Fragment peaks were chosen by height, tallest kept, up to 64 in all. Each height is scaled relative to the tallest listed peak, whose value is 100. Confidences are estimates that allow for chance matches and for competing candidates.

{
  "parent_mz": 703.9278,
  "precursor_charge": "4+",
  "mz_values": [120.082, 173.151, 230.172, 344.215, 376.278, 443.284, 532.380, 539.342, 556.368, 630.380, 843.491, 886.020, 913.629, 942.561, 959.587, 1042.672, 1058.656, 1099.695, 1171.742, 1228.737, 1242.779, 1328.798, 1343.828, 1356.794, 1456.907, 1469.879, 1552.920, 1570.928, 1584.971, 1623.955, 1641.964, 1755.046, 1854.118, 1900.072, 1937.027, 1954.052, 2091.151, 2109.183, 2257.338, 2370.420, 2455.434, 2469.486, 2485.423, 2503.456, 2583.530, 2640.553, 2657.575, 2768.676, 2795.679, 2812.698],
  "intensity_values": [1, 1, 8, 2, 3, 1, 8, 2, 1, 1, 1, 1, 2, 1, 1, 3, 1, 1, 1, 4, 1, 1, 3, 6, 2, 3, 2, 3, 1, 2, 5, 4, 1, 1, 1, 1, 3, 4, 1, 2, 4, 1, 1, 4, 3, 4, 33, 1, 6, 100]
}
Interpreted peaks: 230.172 tag ion | 344.215 b1+ | 376.278 y1+ | 443.284 b2+ | 532.380 y2+ | 539.342 b3-NH3+ | 556.368 b3+ | 630.380 y3-NH3+ | 843.491 y5-NH3+ | 886.020 y14++ | 913.629 b4+ | 942.561 y6-NH3+ | 959.587 y6+ | 1042.672 b5+ | 1058.656 y7+ | 1099.695 b6+ | 1171.742 y8+ | 1228.737 b7+ | 1242.779 y9+ | 1328.798 a8+ | 1343.828 y10+ | 1356.794 b8+ | 1456.907 y11+ | 1469.879 b9+ | 1552.920 b10-H2O+ | 1570.928 b10+ | 1584.971 y12+ | 1623.955 b11-H2O+ | 1641.964 b11+ | 1755.046 b12+ | 1854.118 b13+ | 1900.072 y15+ | 2257.338 y16+ | 2370.420 y17+ | 2469.486 y18+ | 2812.698 parent+
First choice: [+229.1629]-NVLK[+229.1629]EGEQITALVVNVDRK[+229.1629] - 0.99
PTMs: a TMT 6/10/11-plex tag on the N-terminus, a TMT 6/10/11-plex tag on K4 and a TMT 6/10/11-plex tag on K19 | Chemical formula: C116[13C]12H221N30[15N]3O36 | Intensity explained: 73% | Backbone bonds with an ion: 15 of 18 | Protein's organism: Cupriavidus necator | Order not shown by the fragments: V14-D17

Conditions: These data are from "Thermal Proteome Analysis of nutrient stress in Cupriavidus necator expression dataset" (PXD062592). The sample was sourced from Cupriavidus necator H16. The digest was prepared with trypsin. The measurements were made on Q Exactive. The software merged each recognised isotope cluster into one peak at charge 1.